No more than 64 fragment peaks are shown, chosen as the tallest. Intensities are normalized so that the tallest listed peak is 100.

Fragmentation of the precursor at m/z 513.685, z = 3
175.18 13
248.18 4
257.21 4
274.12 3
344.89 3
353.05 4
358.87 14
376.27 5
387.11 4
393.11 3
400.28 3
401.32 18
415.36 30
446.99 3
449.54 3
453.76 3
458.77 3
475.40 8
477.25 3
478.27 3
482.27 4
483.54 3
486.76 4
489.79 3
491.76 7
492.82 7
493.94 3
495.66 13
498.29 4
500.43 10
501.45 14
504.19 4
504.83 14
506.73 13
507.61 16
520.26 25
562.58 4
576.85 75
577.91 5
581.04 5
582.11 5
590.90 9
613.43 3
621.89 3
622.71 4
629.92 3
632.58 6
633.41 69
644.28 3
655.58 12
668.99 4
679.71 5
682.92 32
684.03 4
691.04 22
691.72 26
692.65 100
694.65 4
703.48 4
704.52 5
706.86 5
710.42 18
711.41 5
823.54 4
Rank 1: (+229.16)-EK(+229.16)LPLLIVR - 99%
Molecular formula: C67[13C]8H133N15[15N]2O16 | Monoisotopic mass: 1538.0325 Da | Matched intensity: 43% | Bonds covered: 8 of 8 | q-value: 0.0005 | Measured neutral mass: 1538.033 Da
Ions assigned: 175.18: y1 | 274.12: y2 | 358.87: b2^2 | 415.36: b3^2 | 500.43: y4 | 520.26: b5^2 | 576.85: b6^2 | 590.90: y8^2 | 613.43: y5 | 633.41: b7^2 | 682.92: b8^2 | 710.42: y6 | 711.41: y6 isotope | 823.54: y7

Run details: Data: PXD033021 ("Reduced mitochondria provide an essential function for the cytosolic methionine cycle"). The sample derives from Paratrimastix pyriformis. Digestion was done with trypsin. Acquisition details: instrument Orbitrap Fusion, fragmentation CID. Fragments were measured at unit resolution, so match them within 0.5 m/z.